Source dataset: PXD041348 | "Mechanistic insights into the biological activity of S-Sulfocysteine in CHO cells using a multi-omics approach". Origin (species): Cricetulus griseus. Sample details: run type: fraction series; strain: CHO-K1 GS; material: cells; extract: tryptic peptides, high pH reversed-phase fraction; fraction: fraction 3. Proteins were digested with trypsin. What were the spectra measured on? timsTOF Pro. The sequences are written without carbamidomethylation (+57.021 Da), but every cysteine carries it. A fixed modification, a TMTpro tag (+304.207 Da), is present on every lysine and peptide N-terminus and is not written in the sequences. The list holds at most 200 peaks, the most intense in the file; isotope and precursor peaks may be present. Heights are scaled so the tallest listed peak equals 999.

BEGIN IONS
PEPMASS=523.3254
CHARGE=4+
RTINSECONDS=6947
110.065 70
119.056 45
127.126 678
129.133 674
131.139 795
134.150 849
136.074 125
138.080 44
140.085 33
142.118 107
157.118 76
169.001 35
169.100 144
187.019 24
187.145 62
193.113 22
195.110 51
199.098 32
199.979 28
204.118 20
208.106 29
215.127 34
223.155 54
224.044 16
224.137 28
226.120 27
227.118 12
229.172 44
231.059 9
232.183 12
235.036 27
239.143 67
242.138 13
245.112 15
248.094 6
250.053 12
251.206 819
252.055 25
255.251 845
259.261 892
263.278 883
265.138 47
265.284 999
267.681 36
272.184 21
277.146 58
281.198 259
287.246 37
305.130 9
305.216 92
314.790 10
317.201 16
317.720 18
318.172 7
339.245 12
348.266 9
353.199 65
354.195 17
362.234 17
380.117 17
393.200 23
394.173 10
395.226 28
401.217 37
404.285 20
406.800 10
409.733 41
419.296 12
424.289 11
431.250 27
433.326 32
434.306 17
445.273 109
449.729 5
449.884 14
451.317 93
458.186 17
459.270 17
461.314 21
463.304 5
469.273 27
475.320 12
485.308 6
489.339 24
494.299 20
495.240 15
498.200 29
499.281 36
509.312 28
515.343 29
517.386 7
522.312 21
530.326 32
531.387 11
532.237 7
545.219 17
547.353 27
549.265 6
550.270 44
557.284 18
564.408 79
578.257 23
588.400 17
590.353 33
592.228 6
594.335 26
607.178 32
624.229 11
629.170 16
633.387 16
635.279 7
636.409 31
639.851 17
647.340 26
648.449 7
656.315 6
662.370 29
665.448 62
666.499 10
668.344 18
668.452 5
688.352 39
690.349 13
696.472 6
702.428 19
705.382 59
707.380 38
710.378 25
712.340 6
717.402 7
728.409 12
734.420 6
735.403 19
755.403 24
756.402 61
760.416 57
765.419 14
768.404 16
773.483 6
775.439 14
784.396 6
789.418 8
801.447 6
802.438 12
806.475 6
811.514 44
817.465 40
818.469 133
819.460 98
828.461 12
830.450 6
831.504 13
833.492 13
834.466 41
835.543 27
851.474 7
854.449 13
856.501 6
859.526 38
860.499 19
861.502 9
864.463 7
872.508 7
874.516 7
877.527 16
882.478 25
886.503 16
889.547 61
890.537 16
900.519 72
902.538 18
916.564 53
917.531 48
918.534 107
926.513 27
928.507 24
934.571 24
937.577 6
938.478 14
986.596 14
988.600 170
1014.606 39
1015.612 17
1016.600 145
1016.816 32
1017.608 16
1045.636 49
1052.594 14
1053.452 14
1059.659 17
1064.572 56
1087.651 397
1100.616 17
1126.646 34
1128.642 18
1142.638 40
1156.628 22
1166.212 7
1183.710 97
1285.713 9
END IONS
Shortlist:
1. REDLVVAPAGITLK (90%)
Modified residues: only the fixed ones
Theoretical neutral mass: 2089.2756 Da
Intensity explained: 34%
Cleavages seen: 11 of 13
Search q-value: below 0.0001
Measured neutral mass: 2089.272 Da
Order not shown by the fragments: P8-A9, G10-I11
Identified fragments: 127.126 [tag reporter], 129.133 [tag reporter], 131.139 [tag reporter], 134.150 [tag reporter], 353.199 [b3++], 401.217 [b4-NH3++], 409.733 [b4++], 433.326 [a1], 451.317 [y1], 459.270 [b5++], 461.314 [b1], 564.408 [y2], 590.353 [b2], 665.448 [y3], 688.352 [b3-NH3], 705.382 [b3], 801.447 [b4-NH3], 806.475 [y13-H2O++], 818.469 [b4], 835.543 [y5], 889.547 [y6-NH3], 900.519 [b5-NH3], 917.531 [b5], 986.596 [y7-NH3], 988.600 [a6], 1016.600 [b6], 1017.608 [b6 iso1], 1045.636 [prec++], 1087.651 [b7]